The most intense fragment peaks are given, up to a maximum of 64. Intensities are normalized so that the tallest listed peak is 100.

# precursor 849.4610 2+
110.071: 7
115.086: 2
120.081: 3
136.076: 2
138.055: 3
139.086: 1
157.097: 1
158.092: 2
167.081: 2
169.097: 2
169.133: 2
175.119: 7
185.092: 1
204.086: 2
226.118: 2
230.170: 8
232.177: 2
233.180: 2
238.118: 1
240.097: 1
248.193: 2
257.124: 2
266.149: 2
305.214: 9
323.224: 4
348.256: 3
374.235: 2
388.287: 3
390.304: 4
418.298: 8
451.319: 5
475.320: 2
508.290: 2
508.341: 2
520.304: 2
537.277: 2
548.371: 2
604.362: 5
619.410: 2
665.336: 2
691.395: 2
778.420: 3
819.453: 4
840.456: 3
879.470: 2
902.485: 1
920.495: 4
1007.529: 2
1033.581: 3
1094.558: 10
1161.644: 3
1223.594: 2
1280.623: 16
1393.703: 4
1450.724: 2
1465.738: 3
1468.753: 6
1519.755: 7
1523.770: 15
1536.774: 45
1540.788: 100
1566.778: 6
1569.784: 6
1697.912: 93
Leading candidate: (+304.21)-LGESQTLQQFSR (confidence 0.99)
Elemental formula: C67[13C]7H121N19[15N]2O24
Calculated mass: 1696.9069 Da
Error: +0.3 ppm
Matched intensity: 42%
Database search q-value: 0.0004
Residues the ladder does not order: Q9-S11
Identified fragments:
y1 175.119
y4 537.277
y5 665.336
y6 778.420
y7 879.470
y8 1007.529
y9 1094.558
y10 1223.594
y11 1280.623
b1 418.298
b2 475.320
b3 604.362
b4 691.395
b5 819.453
b6 920.495
b7 1033.581
b8 1161.644
y1-17 158.092
b6-18 902.485
a1 390.304
precursor-18^2 840.456
precursor 1697.912
immonium F 120.081
whole tag 305.214

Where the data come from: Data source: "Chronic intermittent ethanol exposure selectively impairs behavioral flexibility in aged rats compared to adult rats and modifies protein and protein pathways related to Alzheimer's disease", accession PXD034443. The biological source of the sample is Rattus norvegicus. Proteolytic enzyme: trypsin. Spectra from Q Exactive HF.